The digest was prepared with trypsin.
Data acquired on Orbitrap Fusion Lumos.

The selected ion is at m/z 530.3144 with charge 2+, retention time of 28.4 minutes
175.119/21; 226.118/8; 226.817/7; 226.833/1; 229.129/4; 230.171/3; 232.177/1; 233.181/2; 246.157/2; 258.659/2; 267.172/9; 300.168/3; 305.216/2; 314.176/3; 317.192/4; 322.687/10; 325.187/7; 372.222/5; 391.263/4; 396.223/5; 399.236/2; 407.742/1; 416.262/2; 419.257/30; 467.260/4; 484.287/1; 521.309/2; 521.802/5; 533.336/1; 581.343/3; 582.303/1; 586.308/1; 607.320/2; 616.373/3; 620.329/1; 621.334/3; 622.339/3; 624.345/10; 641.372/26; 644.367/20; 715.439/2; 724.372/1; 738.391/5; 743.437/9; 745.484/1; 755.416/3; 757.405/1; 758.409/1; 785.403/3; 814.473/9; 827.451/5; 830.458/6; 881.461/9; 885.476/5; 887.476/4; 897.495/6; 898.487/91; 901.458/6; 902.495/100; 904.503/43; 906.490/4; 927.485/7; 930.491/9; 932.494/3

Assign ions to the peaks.
y1 +R = 175.119, y2 +A = 246.157, y3 +A = 317.192, y4 +V = 416.262, y6 +PQ = 641.372, b1 +[TMTpro]-N = 419.257, b3 +PQ = 644.367, b4 +V = 743.437, b5 +A = 814.473, y2-NH3 = 229.129, y3-NH3 = 300.168, y4-NH3 = 399.236, y6-NH3 = 624.345, a1 = 391.263, a3 = 616.373, a4 = 715.439, precursor-H2O(2+) = 521.309, precursor-NH3(2+) = 521.802, int. PQV = 325.187, int. PQVA = 396.223, int. PQVAA = 467.260, cleaved tag = 305.216

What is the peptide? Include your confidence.
[TMTpro]-NPQVAAR 0.99

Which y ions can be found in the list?
y1, y2, y3, y4 and y6.